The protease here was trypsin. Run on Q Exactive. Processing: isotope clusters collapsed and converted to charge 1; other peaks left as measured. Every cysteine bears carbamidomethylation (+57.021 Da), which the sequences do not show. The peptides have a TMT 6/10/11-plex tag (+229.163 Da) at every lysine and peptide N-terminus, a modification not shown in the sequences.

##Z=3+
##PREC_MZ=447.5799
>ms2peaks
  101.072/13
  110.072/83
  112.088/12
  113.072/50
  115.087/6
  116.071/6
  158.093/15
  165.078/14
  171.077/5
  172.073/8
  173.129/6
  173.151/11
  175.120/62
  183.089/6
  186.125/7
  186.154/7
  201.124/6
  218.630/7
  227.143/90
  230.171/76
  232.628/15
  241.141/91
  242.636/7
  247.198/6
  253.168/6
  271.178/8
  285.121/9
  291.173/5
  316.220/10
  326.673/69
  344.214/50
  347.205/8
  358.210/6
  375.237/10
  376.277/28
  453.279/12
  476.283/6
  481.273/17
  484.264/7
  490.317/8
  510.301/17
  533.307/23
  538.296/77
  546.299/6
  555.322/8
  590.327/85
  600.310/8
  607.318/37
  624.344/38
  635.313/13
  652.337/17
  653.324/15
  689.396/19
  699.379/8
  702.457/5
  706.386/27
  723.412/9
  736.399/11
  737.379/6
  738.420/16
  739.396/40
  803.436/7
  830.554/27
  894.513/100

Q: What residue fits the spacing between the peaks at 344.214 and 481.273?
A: With a residue mass of 137.059, histidine (H) matches the gap of 137.059.

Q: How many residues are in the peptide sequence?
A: The peptide has 11 residues.

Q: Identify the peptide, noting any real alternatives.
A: NHGNVGGTSIR (firm, 99%)

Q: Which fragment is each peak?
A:
ion	m/z
b2++	241.141
y6	590.327
H immonium	110.072
b3	538.296
tag ion	230.171
b4++	326.673
y1	175.120
b1	344.214
a4	624.344
y5	533.307
y7	689.396
a3	510.301
b2	481.273
b4	652.337
b2-NH3++	232.628
y1-NH3	158.093
b4-NH3	635.313
a2	453.279
R-NH3 immonium	112.088
y3	375.237
a1	316.220
y2-NH3	271.178
int. GN	172.073
y8	803.436
y3-NH3	358.210
int. SI-CO	173.129
int. SI	201.124
y4	476.283

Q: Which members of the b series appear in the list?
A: b1, b2, b3 and b4.